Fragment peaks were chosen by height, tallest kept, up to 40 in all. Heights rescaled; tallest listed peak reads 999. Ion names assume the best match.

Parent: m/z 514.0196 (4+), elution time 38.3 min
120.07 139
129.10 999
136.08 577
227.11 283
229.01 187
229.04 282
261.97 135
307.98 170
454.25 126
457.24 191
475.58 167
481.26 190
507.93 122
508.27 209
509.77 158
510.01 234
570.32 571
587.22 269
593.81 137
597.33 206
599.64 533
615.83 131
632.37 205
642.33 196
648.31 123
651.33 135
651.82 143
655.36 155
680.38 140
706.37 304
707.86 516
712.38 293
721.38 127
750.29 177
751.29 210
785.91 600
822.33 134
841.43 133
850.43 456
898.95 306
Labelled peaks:
y(1) +T	120.07
y(6)	632.37
y(10)²⁺	593.81
y(11)²⁺ +D	651.33
y(12)²⁺ +I	707.86
y(14)²⁺ +GV	785.91
y(15)²⁺ +E	850.43
y(16)²⁺ +P	898.95
y(16)³⁺	599.64
y(18)³⁺ +GA	642.33
y(15)-H2O²⁺	841.43
precursor-NH3⁴⁺	509.77
precursor-NH3⁴⁺ isotope	510.01
y(11)²⁺ isotope	651.82
First choice: KGAPEGVIDRC[Carbamidomethyl]THIRVGST
Conf.: 99%
Precursor error: -2.0 ppm | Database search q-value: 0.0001 | Protein: Sarcoplasmic/endoplasmic reticulum calcium ATPase 2 (ATP2A2, P16615) | Organism: Homo sapiens | Measured neutral mass: 2052.049 Da | Order not shown by the fragments: G2-A3, G6-V7, R10-H13, I14-S18

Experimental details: Species sampled: Homo sapiens. Conditions of this sample: material: frontal cortex; clinical group: Alzheimer's disease. Protein digestion was performed with Lys-N. The fragmentation method was HCD, and the measurements were made on Orbitrap Eclipse.